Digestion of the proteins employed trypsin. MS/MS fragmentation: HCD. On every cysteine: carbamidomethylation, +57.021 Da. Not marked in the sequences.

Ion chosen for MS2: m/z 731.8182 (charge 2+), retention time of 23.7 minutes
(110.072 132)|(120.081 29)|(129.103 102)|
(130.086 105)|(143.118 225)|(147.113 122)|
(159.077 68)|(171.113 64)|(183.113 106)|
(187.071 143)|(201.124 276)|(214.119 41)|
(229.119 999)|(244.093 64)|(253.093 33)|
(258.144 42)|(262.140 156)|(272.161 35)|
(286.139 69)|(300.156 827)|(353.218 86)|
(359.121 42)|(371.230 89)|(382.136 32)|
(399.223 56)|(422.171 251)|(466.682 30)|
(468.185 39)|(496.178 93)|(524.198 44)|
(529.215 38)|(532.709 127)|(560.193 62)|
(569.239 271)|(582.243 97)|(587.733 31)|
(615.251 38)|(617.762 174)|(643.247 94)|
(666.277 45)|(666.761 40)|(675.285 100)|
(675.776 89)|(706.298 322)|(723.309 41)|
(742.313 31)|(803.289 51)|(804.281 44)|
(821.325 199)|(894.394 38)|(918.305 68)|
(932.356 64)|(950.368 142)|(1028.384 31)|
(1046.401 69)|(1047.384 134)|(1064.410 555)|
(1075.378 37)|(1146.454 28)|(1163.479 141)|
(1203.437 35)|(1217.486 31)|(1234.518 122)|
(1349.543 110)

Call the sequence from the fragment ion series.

In neutral form, the 2+ precursor at m/z 731.8182 has a mass of 1461.622 Da.

With water plus a proton (19.018) as the starting point, the y ladder from the C-terminus reads:
y1 147.113: +128.095 = K
y2 262.140: +115.027 = D
y3 422.171: +160.031 = C(+57.02)
y4 569.239: +147.068 = F
y5 706.298: +137.059 = H
y6 821.325: +115.027 = D
y7 950.368: +129.043 = E
y8 1064.410: +114.042 = N
y9 1163.479: +99.069 = V
y10 1234.518: +71.039 = A
y11 1349.543: +115.025 = D
End of the y ladder to MH+: 113.09 = L/I

b-ion series, N-terminus onward, starting at 1.007 (a proton):
b2 229.119: +228.112 = a gap that may be D + L/I, or E + V, or M + P (this step gives no order)
b3 300.156: +71.037 = A
b4 399.223: +99.067 = V
b ion 894.394: +495.171 = an unassigned stretch

Peptide: IDAVNEDHFCDK | calculated mass: 1461.619 Da. The ladders do not distinguish L from I.

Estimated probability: 0.99
Ion assignments: y(1) at 147.113; y(2) at 262.140; y(3) at 422.171; y(4) at 569.239; y(5) at 706.298; y(6) at 821.325; y(7) at 950.368; y(8) at 1064.410; y(8)²⁺ at 532.709; y(9) at 1163.479; y(9)²⁺ at 582.243; y(10) at 1234.518; y(10)²⁺ at 617.762; y(11) at 1349.543; b(2) at 229.119; b(3) at 300.156; b(4) at 399.223; b(8) at 894.394; y(1)-H2O at 129.103; y(1)-NH3 at 130.086; y(7)-H2O at 932.356; y(7)-H2O²⁺ at 466.682; y(8)-H2O at 1046.401; y(8)-NH3 at 1047.384; y(8)-NH3²⁺ at 524.198; y(9)-NH3 at 1146.454; y(10)-NH3 at 1217.486; y(11)-H2O²⁺ at 666.277; y(11)-NH3²⁺ at 666.761; a(2) at 201.124; a(3) at 272.161; a(4) at 371.230; parent-NH3²⁺ at 723.309; int(AV-CO) at 143.118; int(DA-CO) at 159.077; int(AV) at 171.113; int(DA) at 187.071; int(VN) at 214.119; int(NE) at 244.093; int(DH) at 253.093; int(DAV) at 286.139; int(NED) at 359.121; int(EDH) at 382.136; int(NEDH) at 496.178; int(DHFC) at 560.193; imm(H) at 110.072; imm(F) at 120.081